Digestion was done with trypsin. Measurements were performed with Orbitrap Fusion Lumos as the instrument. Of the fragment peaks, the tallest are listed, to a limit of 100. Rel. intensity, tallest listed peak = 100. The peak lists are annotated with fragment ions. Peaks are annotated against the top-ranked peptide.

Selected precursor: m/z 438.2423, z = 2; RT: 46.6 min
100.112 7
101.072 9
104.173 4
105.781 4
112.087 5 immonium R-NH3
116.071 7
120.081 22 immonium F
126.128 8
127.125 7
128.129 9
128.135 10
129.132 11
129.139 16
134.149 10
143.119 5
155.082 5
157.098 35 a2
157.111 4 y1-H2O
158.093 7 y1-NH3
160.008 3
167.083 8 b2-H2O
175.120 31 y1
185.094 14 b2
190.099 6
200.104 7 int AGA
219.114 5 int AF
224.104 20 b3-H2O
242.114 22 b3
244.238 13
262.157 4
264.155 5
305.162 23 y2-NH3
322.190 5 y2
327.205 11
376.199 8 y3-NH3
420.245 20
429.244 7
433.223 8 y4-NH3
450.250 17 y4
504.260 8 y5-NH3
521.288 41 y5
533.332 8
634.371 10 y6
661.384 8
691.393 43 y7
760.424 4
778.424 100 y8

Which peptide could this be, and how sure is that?
  PSGIAGAFR (confidence 99%)

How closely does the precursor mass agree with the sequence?
Expected m/z 438.2403; deviation +4.5 ppm.